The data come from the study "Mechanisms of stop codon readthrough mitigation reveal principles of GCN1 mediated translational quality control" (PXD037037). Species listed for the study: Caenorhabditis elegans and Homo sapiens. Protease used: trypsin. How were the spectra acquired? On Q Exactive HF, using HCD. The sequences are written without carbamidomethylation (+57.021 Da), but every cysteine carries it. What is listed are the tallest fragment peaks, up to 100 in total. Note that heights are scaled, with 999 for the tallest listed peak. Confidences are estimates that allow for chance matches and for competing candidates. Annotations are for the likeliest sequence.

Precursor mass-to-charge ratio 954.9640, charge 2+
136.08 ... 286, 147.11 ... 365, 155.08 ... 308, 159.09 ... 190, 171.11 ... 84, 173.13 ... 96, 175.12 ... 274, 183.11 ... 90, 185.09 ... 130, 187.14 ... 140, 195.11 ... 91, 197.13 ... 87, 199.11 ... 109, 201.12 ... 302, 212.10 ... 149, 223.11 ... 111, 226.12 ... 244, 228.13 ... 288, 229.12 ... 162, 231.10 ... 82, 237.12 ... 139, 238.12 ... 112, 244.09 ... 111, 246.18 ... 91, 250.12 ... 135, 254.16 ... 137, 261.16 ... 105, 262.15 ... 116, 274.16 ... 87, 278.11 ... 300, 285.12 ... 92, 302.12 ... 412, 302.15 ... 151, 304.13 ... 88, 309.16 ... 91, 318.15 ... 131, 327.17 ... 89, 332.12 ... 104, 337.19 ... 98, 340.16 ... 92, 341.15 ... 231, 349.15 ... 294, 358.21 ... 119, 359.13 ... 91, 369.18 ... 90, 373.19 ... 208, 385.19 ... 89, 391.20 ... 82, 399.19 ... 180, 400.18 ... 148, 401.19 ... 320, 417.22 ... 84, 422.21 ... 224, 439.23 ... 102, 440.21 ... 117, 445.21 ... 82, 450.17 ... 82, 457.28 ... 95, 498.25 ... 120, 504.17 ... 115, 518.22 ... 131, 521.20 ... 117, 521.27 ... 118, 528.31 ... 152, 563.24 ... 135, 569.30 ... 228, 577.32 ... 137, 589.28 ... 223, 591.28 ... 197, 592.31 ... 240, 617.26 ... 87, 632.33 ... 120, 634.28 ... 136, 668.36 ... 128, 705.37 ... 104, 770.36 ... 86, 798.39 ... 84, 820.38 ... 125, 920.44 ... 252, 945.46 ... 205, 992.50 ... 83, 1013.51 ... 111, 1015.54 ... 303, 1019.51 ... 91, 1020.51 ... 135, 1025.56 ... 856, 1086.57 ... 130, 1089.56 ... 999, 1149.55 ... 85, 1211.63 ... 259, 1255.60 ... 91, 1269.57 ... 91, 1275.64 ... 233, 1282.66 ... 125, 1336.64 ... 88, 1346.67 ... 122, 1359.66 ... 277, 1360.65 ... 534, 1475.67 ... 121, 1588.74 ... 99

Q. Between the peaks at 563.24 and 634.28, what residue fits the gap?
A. The spacing comes out at 71.04. That corresponds to alanine (A), residue mass 71.04.

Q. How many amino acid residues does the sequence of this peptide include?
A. The peptide is 18 residues long.

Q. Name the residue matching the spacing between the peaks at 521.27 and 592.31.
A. Gap of 71.04 observed, consistent with residue mass 71.04 for alanine (A).

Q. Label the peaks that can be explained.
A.
* 136.08 = imm(Y)
* 147.11 = y1
* 159.09 = imm(W)
* 201.12 = y2-NH3
* 304.13 = internal VM(ox)G
* 318.15 = internal AVM(ox)
* 349.15 = internal NYA
* 358.21 = y4-CH4SO
* 385.19 = internal WPT
* 391.20 = internal INY
* 399.19 = internal PTAE
* 400.18 = b4
* 417.22 = internal VAVM(ox)
* 422.21 = y4
* 457.28 = y5-CH4SO
* 498.25 = internal PTAEV
* 521.27 = y5
* 528.31 = y6-CH4SO
* 563.24 = b5
* 592.31 = y6
* 617.26 = b6-NH3
* 634.28 = b6
* 992.50 = y10
* 1025.56 = y11-CH4SO
* 1089.56 = y11
* 1275.64 = y12
* 1346.67 = y13

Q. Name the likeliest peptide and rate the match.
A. GDINYAWPTAEVAVM(ox)GAK 99%

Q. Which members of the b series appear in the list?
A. b4, b5 and b6.